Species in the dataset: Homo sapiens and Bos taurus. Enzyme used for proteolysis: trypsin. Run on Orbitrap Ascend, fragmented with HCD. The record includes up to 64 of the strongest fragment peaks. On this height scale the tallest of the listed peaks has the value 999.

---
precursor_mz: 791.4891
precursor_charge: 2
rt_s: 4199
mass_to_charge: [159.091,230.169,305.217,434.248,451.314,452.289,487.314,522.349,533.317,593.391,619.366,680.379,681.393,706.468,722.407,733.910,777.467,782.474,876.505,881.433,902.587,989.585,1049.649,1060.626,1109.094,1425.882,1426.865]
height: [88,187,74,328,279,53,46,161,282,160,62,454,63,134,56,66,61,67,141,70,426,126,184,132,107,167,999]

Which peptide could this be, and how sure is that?
1. (+304.21)-EVFPVLAAK(+304.21) (confidence 99%)

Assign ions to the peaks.
680.379 b3, 902.587 y6, 434.248 b1, 533.317 b2, 451.314 y1, 1049.649 y7, 522.349 y2, 593.391 y3, 876.505 b5, 706.468 y4, 1060.626 b7, 989.585 b6, 782.474 precursor-H2O++